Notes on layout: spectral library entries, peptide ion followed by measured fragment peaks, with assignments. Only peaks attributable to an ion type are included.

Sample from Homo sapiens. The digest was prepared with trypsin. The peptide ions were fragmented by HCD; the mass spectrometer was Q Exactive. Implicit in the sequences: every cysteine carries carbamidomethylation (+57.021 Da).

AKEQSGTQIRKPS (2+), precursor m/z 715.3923
183.113	58 (b2-NH3)
200.139	328 (b2)
203.103	308 (y2)
311.171	178 (b3-H2O)
329.182	279 (b3)
331.198	169 (y3)
457.241	66 (b4)
487.297	222 (y4)
542.790	80 (y10-NH3(2+))
544.274	49 (b5)
600.382	82 (y5)
605.342	56 (b11-H2O(2+))
605.835	50 (b11-NH3(2+))
606.820	169 (y11-H2O(2+))
614.343	425 (b11(2+))
615.824	522 (y11(2+))
662.867	74 (b12(2+))
679.872	220 (y12(2+))
706.384	347 (p-H2O(2+))
706.880	353 (p-NH3(2+))
728.438	155 (y6)
829.488	174 (y7)
886.510	445 (y8)
973.541	1000 (y9)
1083.590	71 (y10-H2O)
1084.579	95 (y10-NH3)
1099.584	162 (b10)
1101.600	564 (y10)
1212.627	74 (y11-H2O)
1227.672	218 (b11)
1230.642	874 (y11)
Reliability: very strong

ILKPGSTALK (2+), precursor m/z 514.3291
101.108	10 (Imm-K)
129.102	909 (y1-H2O)
130.086	55 (y1-NH3)
147.113	80 (y1)
199.180	232 (a2)
224.103	13 (internal PGS-H2O)
227.175	117 (b2)
242.113	26 (internal PGS)
242.186	113 (y2-H2O)
260.196	28 (y2)
331.234	20 (y3)
337.197	34 (y7(2+))
343.161	12 (internal PGST)
392.239	11 (y8-H2O(2+))
392.731	33 (y8-NH3(2+))
401.244	160 (y8(2+))
414.198	77 (internal PGSTA)
432.281	19 (y4)
457.785	11 (y9(2+))
519.313	17 (y5)
527.282	78 (internal PGSTAL)
576.334	58 (y6)
655.376	97 (y7-H2O)
673.385	1000 (y7)
768.459	18 (b8)
783.472	26 (y8-H2O)
801.481	233 (y8)
914.564	45 (y9)
Reliability: very strong

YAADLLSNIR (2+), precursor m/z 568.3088
115.087	28 (internal AA-CO)
136.075	954 (Imm-Y)
143.081	11 (internal AA)
158.092	11 (y1-NH3)
159.076	36 (internal AD-CO)
175.119	129 (y1)
183.113	11 (internal LS-H2O)
187.071	24 (internal AD)
199.180	34 (internal LL-CO)
201.124	40 (internal LS)
207.113	792 (a2)
227.175	26 (internal LL)
229.118	32 (internal DL)
235.107	571 (b2)
258.108	79 (internal AAD)
271.176	27 (y2-NH3)
288.203	33 (y2)
300.154	58 (internal ADL)
306.144	66 (b3)
315.168	14 (internal LSN)
371.192	33 (internal AADL)
385.218	11 (y3-NH3)
402.244	49 (y3)
421.171	95 (b4)
472.252	26 (y4-NH3)
489.277	433 (y4)
506.262	37 (a5)
534.255	20 (b5)
584.348	22 (y5-H2O)
585.336	20 (y5-NH3)
602.361	538 (y5)
715.444	456 (y6)
812.459	21 (y7-H2O)
830.470	498 (y7)
883.494	41 (y8-H2O)
901.507	1000 (y8)
972.545	344 (y9)
Reliability: very strong

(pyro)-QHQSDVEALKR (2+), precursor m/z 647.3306
101.071	55 (Imm-Q)
110.071	116 (Imm-H)
175.119	341 (y1)
216.097	28 (internal QS)
221.103	413 (a2)
249.098	1000 (b2)
266.124	110 (internal HQ)
286.186	11 (y2-NH3)
303.213	111 (y2)
313.113	10 (internal QSD-H2O)
331.124	31 (internal QSD)
349.161	110 (a3)
359.144	12 (b3-H2O)
377.156	519 (b3)
416.297	79 (y3)
436.192	26 (a4)
446.178	36 (b4-H2O)
447.158	14 (b4-NH3)
464.188	130 (b4)
487.334	252 (y4)
514.279	100 (y9-H2O(2+))
514.773	124 (y9-NH3(2+))
523.285	55 (y9(2+))
561.204	57 (b5-H2O)
562.189	42 (b5-NH3)
579.214	368 (b5)
591.813	44 (y10(2+))
598.365	28 (y5-H2O)
616.376	318 (y5)
638.325	283 (p-H2O(2+))
638.818	384 (p-NH3(2+))
650.285	41 (a6)
678.282	127 (b6)
715.444	408 (y6)
807.324	119 (b7)
813.442	12 (y7-NH3)
830.470	393 (y7)
861.332	15 (b8-NH3)
878.361	111 (b8)
899.490	61 (y8-H2O)
917.502	989 (y8)
991.447	39 (b9)
1027.553	90 (y9-H2O)
1028.535	239 (y9-NH3)
1045.561	599 (y9)
Reliability: very strong

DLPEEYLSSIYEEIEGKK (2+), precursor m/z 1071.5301
129.102	170 (y1-H2O)
130.086	42 (y1-NH3)
147.112	84 (y1)
183.149	53 (internal LP-CO)
186.123	65 (internal GK)
199.108	177 (internal PE-CO)
201.123	247 (a2)
211.144	44 (internal LP)
215.139	109 (internal EI-CO)
227.102	502 (internal PE)
229.118	75 (b2)
243.134	84 (internal EI)
293.113	59 (internal EY)
326.170	214 (b3)
332.229	180 (y3)
356.145	815 (internal PEE)
422.154	68 (internal EEY)
455.213	49 (b4)
461.271	191 (y4)
519.208	393 (internal PEEY)
574.353	108 (y5)
584.256	126 (b5)
632.293	202 (internal PEEYL)
703.395	150 (y6)
719.322	131 (a6)
747.317	208 (b6)
832.441	137 (y7)
844.427	55 (y14(2+))
860.397	84 (b7)
948.465	97 (y16-H2O(2+))
957.470	458 (y16(2+))
995.501	511 (y8)
1108.583	219 (y9)
1195.619	430 (y10)
1264.636	54 (y11-H2O)
1282.649	1000 (y11)
1395.735	478 (y12)
1558.796	333 (y13)
1687.839	173 (y14)
1816.882	69 (y15)
1913.928	45 (y16)
Reliability: very strong

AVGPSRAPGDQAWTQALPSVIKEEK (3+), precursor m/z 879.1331
101.071	30 (Imm-Q)
129.102	76 (y1-H2O)
130.086	17 (y1-NH3)
143.118	81 (a2)
147.112	32 (y1)
159.091	277 (Imm-W)
171.112	39 (b2)
200.102	23 (internal QA)
230.113	65 (internal TQ)
258.145	23 (y2-H2O)
276.155	27 (y2)
284.160	40 (internal PSV)
288.134	21 (internal WT)
301.150	76 (internal TQA)
313.186	20 (internal QAL)
387.186	26 (y3-H2O)
397.244	43 (internal LPSV)
405.197	31 (y3)
416.191	25 (internal WTQ)
465.268	106 (y8(2+))
487.228	22 (internal QAWT)
518.761	79 (b11(2+))
521.809	33 (y9(2+))
525.339	28 (internal PSVIK)
533.292	101 (y4)
554.280	153 (b12(2+))
568.319	29 (b6)
611.362	20 (a7)
612.846	18 (y11-NH3(2+))
621.352	19 (y11(2+))
639.357	81 (b7)
646.375	71 (y5)
647.319	124 (b13(2+))
654.381	39 (internal PSVIKE)
671.881	36 (y12(2+))
688.837	78 (b14-H2O(2+))
697.842	120 (b14(2+))
745.443	26 (y6)
752.866	68 (b15-H2O(2+))
761.872	99 (b15(2+))
764.920	25 (y13(2+))
788.383	61 (b16-H2O(2+))
797.389	273 (b16(2+))
832.477	45 (y7)
845.422	17 (b17-NH3(2+))
853.934	23 (b17(2+))
873.131	28 (p-H2O(3+))
908.456	159 (b10)
911.519	49 (y8-H2O)
929.527	1000 (y8)
1036.514	101 (b11)
1042.611	234 (y9)
1079.558	78 (a12)
1107.551	434 (b12)
1113.649	240 (y10)
1180.617	25 (b23(2+))
1204.624	17 (y22(2+))
1223.689	17 (y11-H2O)
1224.686	80 (y11-NH3)
1233.141	38 (y23(2+))
1241.707	115 (y11)
1265.629	71 (a13)
1293.631	164 (b13)
1342.756	218 (y12)
1376.662	26 (b14-H2O)
1394.675	62 (b14)
1522.729	18 (b15)
1528.831	46 (y13)
1593.767	26 (b16)
1706.858	42 (b17)
Reliability: very strong